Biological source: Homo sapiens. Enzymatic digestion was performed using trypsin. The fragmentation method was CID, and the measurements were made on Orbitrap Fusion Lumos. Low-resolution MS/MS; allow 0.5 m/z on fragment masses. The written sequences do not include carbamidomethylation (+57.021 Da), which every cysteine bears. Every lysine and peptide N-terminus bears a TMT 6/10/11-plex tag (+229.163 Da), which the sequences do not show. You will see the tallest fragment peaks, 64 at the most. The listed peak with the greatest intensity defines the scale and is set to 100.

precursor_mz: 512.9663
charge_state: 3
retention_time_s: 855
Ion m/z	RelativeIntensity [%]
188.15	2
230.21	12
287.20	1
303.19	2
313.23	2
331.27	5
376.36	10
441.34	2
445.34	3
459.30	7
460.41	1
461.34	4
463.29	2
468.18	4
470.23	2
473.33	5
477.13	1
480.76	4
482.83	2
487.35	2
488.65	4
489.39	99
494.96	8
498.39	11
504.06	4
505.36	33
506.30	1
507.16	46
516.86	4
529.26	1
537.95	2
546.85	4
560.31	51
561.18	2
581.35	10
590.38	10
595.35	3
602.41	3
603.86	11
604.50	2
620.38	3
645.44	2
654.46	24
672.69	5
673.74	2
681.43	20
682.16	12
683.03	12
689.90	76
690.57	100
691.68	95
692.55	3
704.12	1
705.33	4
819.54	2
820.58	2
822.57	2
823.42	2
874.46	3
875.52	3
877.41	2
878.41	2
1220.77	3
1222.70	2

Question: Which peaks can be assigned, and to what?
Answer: y1 376.36; y2 505.36; y3 620.38; y4(2+) 489.39; y5(2+) 546.85; y6(2+) 603.86; b1 331.27; b2 445.34; b3 560.31; b4(2+) 459.30; b5(2+) 516.86; b6(2+) 581.35; y2-H2O 487.35; y3-H2O 602.41; y5-H2O(2+) 537.95; precursor-H2O(3+) 507.16; y2 13C 506.30; b3 13C 561.18

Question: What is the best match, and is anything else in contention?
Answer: TNDKDEK
Confidence: 99%
Also possible: none in contention

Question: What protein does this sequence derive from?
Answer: Serrate RNA effector molecule homolog (SRRT, Q9BXP5), residues 302 to 308.